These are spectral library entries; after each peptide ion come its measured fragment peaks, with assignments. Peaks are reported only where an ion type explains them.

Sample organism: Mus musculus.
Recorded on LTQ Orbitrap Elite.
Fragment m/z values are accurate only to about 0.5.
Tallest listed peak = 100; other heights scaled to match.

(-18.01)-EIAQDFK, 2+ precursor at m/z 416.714
147.20 6 [y1]
225.13 16 [b2]
268.14 12 [a3]
294.17 24 [y2]
296.19 43 [b3]
304.75 26 [y5^2+]
391.27 2 [y3-H2O]
408.20 100 [parent-H2O^2+]
424.32 9 [b4]
520.27 8 [y4-NH3]
537.34 41 [y4]
538.38 4 [y4 13C]
539.33 20 [b5]
608.39 27 [y5]
609.42 2 [y5 13C]
669.39 3 [b6-NH3]
686.41 11 [b6]
Confidence in the match: confident

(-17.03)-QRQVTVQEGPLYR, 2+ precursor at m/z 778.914
338.22 9 [y2]
379.30 21 [b3-NH3]
467.24 9 [a4]
477.20 10 [b4-H2O]
548.43 10 [y4]
605.45 100 [y5]
606.54 34 [y5 13C]
734.32 20 [y6]
735.41 11 [y6 13C]
769.92 63 [parent-H2O^2+]
823.39 16 [b7]
862.51 43 [y7]
863.60 15 [y7 13C]
952.44 96 [b8]
953.62 32 [b8 13C]
1009.59 19 [b9]
1010.64 9 [b9 13C]
1062.63 26 [y9]
1063.43 22 [y9 13C]
1219.74 14 [b11]
1289.69 22 [y11]
1290.84 10 [y11 13C]
1382.64 21 [b12]
1383.69 13 [b12 13C]
Confidence in the match: confident

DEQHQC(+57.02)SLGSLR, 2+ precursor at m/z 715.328
373.23 84 [b3]
432.40 36 [y4]
510.28 15 [b4]
529.43 82 [y9^2+]
545.36 20 [y5]
593.41 19 [y10^2+]
632.37 28 [y6]
638.21 43 [b5]
792.40 100 [y7]
793.41 33 [y7 13C]
920.60 98 [y8]
921.73 26 [y8 13C]
998.57 22 [b8]
1057.68 37 [y9]
Confidence in the match: confident